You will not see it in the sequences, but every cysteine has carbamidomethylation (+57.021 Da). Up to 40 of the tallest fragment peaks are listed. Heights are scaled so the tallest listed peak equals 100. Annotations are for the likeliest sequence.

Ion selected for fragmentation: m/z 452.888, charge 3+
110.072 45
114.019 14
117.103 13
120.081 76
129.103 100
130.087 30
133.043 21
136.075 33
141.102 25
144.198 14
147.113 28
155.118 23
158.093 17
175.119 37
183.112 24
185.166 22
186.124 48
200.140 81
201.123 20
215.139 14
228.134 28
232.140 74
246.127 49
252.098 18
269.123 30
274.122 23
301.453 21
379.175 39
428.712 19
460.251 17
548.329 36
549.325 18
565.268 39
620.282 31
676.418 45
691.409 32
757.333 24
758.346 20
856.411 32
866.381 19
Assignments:
  110.07 imm(H)
  133.04 imm(C(cam))
  158.09 y1-NH3
  175.12 y1
  200.14 a2
  228.13 b2
  232.14 y2
  379.18 y6 2+
  428.71 y7 2+
  460.25 y4
  565.27 y9 2+
  620.28 y5
  757.33 y6
  856.41 y7
Sequence: NICIVHCLDGR (99%)
Modified residues: only the fixed ones; Molecular formula: C55H93N19O17S2; Calculated mass: 1355.6438 Da; Cleavages seen: 7 of 10; Protein: Cyclin-G-associated kinase isoform X1 (gak, A0ACD6B7L2); Location: 496-506; Order not fixed by the main ion series: N1-I2, C3-I4, L8-D9

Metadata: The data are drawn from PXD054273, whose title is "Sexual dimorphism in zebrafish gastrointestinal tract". Derived from Danio rerio. The sample: material: gastrointestinal tract. Proteins were proteolysed with trypsin. Spectra were acquired by HCD fragmentation; the instrument was Q Exactive HF.